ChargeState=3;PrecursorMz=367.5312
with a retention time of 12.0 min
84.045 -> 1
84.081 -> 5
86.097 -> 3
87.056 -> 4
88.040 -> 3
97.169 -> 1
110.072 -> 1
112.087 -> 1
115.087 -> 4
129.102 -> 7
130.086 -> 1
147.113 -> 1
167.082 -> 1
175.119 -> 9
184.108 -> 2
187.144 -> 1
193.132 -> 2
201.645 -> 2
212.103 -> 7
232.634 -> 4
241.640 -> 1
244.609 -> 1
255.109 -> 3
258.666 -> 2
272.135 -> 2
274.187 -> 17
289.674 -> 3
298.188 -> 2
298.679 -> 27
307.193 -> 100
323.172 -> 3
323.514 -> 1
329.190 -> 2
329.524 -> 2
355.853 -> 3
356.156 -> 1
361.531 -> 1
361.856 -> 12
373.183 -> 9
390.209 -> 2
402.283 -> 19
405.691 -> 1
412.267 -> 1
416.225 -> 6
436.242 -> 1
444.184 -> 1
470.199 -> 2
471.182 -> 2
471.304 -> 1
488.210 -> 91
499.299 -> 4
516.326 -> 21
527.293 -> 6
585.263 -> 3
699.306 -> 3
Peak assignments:
175.119 → y1
274.187 → y2
402.283 → y3
201.645 → y3++
516.326 → y4
258.666 → y4++
307.193 → y5++
329.190 → y8+++
272.135 → b2
373.183 → b3
488.210 → b4
244.609 → b4++
585.263 → b5
699.306 → b6
193.132 → y3-NH3++
499.299 → y4-NH3
298.679 → y5-NH3++
255.109 → b2-NH3
356.156 → b3-NH3
470.199 → b4-H2O
471.182 → b4-NH3
405.691 → b7-NH3++
88.040 → a1
361.531 → p-H2O+++
361.856 → p-NH3+++
184.108 → internal-PN-CO
212.103 → internal-PN
84.081 → immonium K-NH3
87.056 → immonium N
112.087 → immonium R-NH3
329.524 → y8+++ isotope
Match: DRTDPNKVR
ID confidence: 99%
Calculated monoisotopic mass: 1099.5734 Da
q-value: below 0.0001
From protein: E3 SUMO-protein ligase RanBP2 (Nup358, A0A0B4K7J2)
Position in protein: 1658-1666
Taxon: Drosophila melanogaster
Measured neutral mass: 1099.572 Da
Order taken from the database: none

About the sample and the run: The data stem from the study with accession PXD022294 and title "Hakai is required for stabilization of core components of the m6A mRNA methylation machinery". The sample originates from Drosophila melanogaster. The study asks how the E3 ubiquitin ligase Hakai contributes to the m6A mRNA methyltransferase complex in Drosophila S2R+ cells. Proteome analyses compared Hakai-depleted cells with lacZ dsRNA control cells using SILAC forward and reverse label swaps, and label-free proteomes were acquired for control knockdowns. Recorded for this sample: strain: S2R+; material: cells; genotype: control knockdown (lacZ dsRNA). Proteolytic enzyme: trypsin. These are HCD spectra acquired on Q Exactive Plus.